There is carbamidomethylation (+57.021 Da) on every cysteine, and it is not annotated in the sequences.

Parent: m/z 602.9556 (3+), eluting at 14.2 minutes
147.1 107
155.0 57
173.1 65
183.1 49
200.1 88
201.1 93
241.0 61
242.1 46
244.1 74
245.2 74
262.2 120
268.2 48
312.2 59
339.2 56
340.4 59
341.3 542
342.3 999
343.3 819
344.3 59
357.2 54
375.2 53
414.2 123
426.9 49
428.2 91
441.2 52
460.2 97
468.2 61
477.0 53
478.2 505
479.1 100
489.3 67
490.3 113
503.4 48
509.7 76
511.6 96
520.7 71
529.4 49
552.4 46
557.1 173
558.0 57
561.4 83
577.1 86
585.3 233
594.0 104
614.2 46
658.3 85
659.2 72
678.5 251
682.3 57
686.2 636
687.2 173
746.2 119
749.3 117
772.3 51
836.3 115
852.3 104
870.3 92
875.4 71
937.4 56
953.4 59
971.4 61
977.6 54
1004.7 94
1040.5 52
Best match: RAAEEEPSTSATVPM[Oxidation]SK [near certain]
Modified residues: oxidation on M15
Elemental formula: C73H123N21O30S
Backbone bonds with an ion: 8 of 16
Protein: RING-type E3 ubiquitin-protein ligase PPIL2 (PPIL2, Q13356)
Residues: 491-507
Taxon: Homo sapiens
Peak identities: 686.2 (b6), 478.2 (y4), 687.2 (b6 isotope), 746.2 (y14-17^2 or y14-18^2), 749.3 (y7), 836.3 (y8), 147.1 (y1), 852.3 (b8-18), 479.1 (y4 isotope), 460.2 (y9-18^2 or y4-18), 870.3 (b8), 428.2 (b4), 200.1 (a2), 577.1 (y5), 658.3 (a6), 561.4 (y11^2), 971.4 (b9), 953.4 (b9-18), 937.4 (y9), 375.2 (y7^2)

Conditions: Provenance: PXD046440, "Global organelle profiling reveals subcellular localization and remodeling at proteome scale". The study covers Homo sapiens and Human coronavirus OC43. Conditions of this sample: strain: HEK293; material: cells. Protein cleavage by trypsin. Instrument = Orbitrap Fusion Lumos; fragmentation = HCD. Expect fragment mass errors of up to 0.5 m/z.